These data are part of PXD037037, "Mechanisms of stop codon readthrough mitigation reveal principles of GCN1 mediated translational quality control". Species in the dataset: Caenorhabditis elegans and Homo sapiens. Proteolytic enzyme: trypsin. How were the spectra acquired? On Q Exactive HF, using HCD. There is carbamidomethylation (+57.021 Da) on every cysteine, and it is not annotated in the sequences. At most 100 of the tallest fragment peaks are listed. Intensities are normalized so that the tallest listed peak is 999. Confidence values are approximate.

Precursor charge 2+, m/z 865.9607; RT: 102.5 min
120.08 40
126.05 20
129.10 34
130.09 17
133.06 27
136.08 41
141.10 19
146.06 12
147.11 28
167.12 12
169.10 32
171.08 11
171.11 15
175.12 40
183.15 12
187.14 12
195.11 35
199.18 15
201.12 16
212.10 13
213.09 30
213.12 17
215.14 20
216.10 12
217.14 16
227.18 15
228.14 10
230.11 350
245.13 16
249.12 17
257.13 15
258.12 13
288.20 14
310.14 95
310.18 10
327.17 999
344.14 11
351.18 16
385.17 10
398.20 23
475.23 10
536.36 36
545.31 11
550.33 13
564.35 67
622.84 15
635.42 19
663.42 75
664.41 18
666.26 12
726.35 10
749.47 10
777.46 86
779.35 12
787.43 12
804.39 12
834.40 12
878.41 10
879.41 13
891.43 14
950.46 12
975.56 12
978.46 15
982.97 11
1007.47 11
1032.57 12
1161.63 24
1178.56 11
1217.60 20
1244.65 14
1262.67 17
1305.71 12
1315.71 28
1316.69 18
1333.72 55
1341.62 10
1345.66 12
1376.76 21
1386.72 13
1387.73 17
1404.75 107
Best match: ILSLHVNPTGETAAPPN
Reliability: 99%
PTMs: none; Error: +4.0 ppm; Matched intensity: 76%; Bonds covered: 11 of 16; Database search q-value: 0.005; From protein: Nematode cuticle collagen N-terminal domain-containing protein (col-184, Q19470); Organism: Caenorhabditis elegans; Precursor neutral mass: 1729.907 Da
Interpreted peaks: 133.06: y1, 141.10: int AP-CO, 167.12: int PP-CO, 169.10: int AP, 195.11: int PP, 199.18: a2, 201.12: int LS, 212.10: y2-H2O, 213.09: y2-NH3, 227.18: b2, 230.11: y2, 310.14: y3-NH3, 327.17: y3, 351.18: int HVN, 385.17: int PTGE, 398.20: y4, 536.36: a5, 564.35: b5, 622.84: b12-H2O++, 635.42: a6, 663.42: b6, 749.47: a7, 777.46: b7, 975.56: b9, 1161.63: b11, 1244.65: b12-H2O, 1262.67: b12, 1315.71: b13-H2O, 1316.69: b13-NH3, 1333.72: b13, 1376.76: a14, 1386.72: b14-H2O, 1387.73: b14-NH3, 1404.75: b14